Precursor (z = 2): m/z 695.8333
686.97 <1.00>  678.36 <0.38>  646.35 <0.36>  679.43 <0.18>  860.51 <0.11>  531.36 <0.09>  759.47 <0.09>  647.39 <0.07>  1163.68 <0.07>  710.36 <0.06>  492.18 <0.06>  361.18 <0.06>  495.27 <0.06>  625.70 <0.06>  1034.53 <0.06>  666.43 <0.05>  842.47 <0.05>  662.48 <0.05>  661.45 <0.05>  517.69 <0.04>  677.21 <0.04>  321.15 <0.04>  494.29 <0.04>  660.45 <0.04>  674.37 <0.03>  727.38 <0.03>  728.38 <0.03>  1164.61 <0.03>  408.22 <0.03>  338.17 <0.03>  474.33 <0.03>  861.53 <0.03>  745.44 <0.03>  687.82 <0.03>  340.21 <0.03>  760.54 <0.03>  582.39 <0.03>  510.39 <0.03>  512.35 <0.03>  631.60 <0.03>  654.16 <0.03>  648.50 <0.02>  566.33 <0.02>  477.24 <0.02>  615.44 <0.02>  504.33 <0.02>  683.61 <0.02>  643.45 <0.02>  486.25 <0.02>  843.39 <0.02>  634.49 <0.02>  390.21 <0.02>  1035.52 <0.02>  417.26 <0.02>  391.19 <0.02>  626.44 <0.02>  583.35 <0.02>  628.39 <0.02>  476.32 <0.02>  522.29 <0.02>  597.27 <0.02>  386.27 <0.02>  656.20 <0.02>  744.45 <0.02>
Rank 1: QVEC(+71.04)TIN(+0.98)GIGER
Confidence: 98%
PTMs: propionamide on C4 and deamidation on N7
Elemental formula: C56H95N17O22S
Calculated mass: 1389.6558 Da
Precursor error: -2.7 ppm
Bonds covered: 7 of 11
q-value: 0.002
Observed mass: 1389.652 Da
Residues the ladder does not order: Q1-V2, N7-G8, G10-R12
Ion assignments:
686.97	precursor-H2O(2+)
646.35	y6
860.51	y8
531.36	y5 or b4
759.47	y7
647.39	y6 iso1
1163.68	y10
361.18	y3
1034.53	y9
727.38	b6-H2O
1164.61	y10 iso1
474.33	y4
861.53	y8 iso1
745.44	b6
340.21	b3-NH3
760.54	y7 iso1
615.44	b5-NH3
1035.52	y9 iso1
628.39	y6-H2O

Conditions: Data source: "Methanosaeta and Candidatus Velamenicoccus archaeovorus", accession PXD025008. Conditions of this sample: run type: fraction series; organism: Methanosaeta and Candidatus Velamenicoccus archaeovorus (enrichment culture); material: cells; medium: methanogenic medium with limonene as carbon source; extract: 10 000 S pellet (10kS cells); fraction: gel slice 02. Cleavage enzyme: trypsin. Fragmentation by CID; spectra measured on LTQ Orbitrap Velos. Fragment tolerance: 0.5 m/z.